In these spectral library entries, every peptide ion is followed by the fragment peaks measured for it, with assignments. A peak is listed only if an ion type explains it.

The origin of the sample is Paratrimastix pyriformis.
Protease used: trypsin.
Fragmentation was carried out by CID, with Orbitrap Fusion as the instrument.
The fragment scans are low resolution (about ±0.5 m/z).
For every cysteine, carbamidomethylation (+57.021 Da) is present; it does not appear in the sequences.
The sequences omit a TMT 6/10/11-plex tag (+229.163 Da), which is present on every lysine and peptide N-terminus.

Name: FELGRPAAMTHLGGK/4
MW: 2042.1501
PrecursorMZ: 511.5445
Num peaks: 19
302.32 7 y4++
370.81 4 y5++
416.90 15 b5++
433.33 18 y2+
434.35 2 y2+ iso1
481.08 59 b11+++
490.35 100 y3+
491.30 11 y3+ iso1
506.41 6 b2+
536.28 3 b8++
537.76 12 b13+++
602.11 11 b9++
603.37 27 y4+
604.29 6 y4+ iso1
606.64 12 y10++
643.47 25 b10-H2O++
652.49 68 b10++
711.94 5 b11-H2O++
721.05 78 b11++
Confidence: confident, 99%

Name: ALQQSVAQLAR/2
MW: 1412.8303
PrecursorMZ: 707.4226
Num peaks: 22
301.29 44 b1+
359.27 10 y3+
414.28 31 b2+
487.23 11 y4+
542.46 35 b3+
657.35 16 y6+
670.37 37 b4+
698.57 100 precursor-H2O++
739.48 16 b5-H2O+
744.46 30 y7+
757.42 28 b5+
838.44 11 b6-H2O+
855.51 13 y8-NH3+
856.63 38 b6+
872.49 49 y8+
927.50 32 b7+
982.52 10 y9-H2O+
1000.65 77 y9+
1055.61 26 b8+
1113.80 59 y10+
1168.89 18 b9+
1239.88 34 b10+
Confidence: confident, 99%